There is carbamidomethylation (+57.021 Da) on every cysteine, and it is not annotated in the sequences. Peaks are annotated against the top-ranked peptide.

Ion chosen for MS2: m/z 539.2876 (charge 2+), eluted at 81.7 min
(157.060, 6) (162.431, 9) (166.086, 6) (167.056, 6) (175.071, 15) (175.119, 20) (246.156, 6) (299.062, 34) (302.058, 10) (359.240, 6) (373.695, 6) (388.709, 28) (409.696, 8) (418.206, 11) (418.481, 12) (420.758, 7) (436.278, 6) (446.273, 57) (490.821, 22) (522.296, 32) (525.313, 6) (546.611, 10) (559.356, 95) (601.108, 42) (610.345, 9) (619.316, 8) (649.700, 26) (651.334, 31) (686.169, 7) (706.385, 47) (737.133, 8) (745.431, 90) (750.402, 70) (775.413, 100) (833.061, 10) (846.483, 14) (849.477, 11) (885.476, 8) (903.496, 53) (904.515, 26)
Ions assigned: b2-H2O = 157.060; b2 = 175.071; y1 = 175.119; y2 = 246.156; y3 = 359.240; y4 = 446.273; y5 = 559.356; y6 = 745.431; y7 = 846.483; y8 = 903.496
Candidates:
#1 SSGTWLSLAR - high
Calculated mass: 1076.5615 Da | Error: -0.8 ppm | Explained intensity: 37% | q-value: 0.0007 | Measured neutral mass: 1076.561 Da | Residues the ladder does not order: none

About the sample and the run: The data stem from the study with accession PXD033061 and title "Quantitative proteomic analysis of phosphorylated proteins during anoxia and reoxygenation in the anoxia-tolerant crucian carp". Organism of origin: Carassius carassius. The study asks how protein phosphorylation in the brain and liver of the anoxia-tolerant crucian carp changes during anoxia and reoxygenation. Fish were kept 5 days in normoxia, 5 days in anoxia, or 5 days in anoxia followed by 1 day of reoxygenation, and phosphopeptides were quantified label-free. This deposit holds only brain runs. Peptides were produced with trypsin as the protease. Instrument = Q Exactive.